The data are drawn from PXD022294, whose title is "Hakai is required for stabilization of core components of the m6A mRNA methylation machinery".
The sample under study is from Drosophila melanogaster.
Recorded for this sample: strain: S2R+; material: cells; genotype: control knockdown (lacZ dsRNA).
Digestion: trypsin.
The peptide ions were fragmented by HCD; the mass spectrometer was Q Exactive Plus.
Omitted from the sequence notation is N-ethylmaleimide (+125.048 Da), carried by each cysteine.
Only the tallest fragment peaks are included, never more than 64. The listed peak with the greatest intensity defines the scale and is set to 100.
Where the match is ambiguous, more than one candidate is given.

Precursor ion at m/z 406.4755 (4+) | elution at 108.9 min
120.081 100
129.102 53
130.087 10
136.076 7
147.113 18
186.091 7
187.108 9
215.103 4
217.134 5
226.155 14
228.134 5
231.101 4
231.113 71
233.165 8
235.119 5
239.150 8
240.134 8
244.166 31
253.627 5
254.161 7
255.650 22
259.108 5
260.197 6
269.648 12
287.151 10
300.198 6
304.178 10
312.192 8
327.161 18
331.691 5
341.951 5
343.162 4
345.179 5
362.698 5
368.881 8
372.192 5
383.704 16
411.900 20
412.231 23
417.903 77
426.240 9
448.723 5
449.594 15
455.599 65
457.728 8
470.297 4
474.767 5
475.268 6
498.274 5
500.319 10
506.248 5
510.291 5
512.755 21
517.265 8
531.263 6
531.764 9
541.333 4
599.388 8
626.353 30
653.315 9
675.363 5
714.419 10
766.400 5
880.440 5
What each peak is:
| m/z | ion |
|---|---|
| 120.081 | immonium F |
| 129.102 | y1-H2O |
| 130.087 | y1-NH3 |
| 147.113 | y1 |
| 187.108 | internal DV-CO |
| 215.103 | internal DV |
| 226.155 | y2-H2O |
| 228.134 | internal VQ |
| 231.113 | a2 |
| 235.119 | internal PH |
| 244.166 | y2 |
| 254.161 | internal RP |
| 259.108 | b2 |
| 300.198 | y5++ |
| 304.178 | internal FR |
| 341.951 | y11++++ |
| 343.162 | internal DVQ |
| 368.881 | y9+++ |
| 372.192 | b3 |
| 417.903 | y10+++ |
| 426.240 | y7++ |
| 455.599 | y11+++ |
| 474.767 | y8++ |
| 500.319 | y4 |
| 506.248 | internal RPHD |
| 512.755 | b8++ |
| 599.388 | y5 |
| 626.353 | y10++ |
| 675.363 | b5 |
| 714.419 | y6 |
What it could be:
1) (-17.03)-QFLFRPHDVQKPK (prob. 99%)
Modifications: cyclisation to pyroglutamate on the N-terminus
Molecular formula: C77H115N21O18
Calculated monoisotopic mass: 1621.8729 Da
Precursor mass error: -0.0 ppm
Matched intensity: 67%
Bond coverage: 10 of 12
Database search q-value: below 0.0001
Source protein: E1 ubiquitin-activating enzyme (Uba1, Q8T0L3)
Location: 651-663
Residues the ladder does not order: Q1-F2, Q10-K11